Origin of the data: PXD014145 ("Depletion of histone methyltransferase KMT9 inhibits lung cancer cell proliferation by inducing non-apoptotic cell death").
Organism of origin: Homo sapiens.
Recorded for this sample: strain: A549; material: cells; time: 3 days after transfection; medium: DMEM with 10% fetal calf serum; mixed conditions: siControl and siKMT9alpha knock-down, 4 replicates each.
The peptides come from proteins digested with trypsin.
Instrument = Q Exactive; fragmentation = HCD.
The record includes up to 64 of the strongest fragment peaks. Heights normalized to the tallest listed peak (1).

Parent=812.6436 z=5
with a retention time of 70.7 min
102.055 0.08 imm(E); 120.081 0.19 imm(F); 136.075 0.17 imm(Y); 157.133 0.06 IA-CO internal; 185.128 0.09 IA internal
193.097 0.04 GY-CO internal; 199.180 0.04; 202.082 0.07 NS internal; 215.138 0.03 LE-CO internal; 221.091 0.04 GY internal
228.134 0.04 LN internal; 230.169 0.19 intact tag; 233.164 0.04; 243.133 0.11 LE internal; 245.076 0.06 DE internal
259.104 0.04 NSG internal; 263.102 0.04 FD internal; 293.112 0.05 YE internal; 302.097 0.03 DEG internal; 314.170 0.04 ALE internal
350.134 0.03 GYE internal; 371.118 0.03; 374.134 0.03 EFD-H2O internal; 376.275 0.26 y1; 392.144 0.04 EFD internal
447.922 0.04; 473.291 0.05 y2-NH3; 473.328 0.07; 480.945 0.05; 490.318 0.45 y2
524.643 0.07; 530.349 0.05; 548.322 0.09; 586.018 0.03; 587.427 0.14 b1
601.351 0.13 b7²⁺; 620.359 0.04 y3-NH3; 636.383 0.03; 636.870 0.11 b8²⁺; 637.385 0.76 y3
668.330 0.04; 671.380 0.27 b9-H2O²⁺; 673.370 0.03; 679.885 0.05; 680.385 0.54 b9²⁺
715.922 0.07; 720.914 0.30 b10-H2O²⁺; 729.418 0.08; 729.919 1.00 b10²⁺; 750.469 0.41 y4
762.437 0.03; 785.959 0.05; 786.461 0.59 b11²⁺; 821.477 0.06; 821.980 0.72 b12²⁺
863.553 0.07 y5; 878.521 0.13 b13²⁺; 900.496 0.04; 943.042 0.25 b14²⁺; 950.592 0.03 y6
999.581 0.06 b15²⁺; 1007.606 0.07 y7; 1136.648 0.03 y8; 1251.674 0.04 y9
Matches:
1. [+229.1629]-K[+229.1629]PPTFGDASVIALELLNSGYEFDEGSIIFNK[+229.1629] (99%)
Intensity explained: 89%; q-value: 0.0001; Protein: ATP synthase F(1) complex subunit gamma, mitochondrial (ATP5F1C, P36542); Protein's organism: Homo sapiens; Precursor neutral mass: 4058.182 Da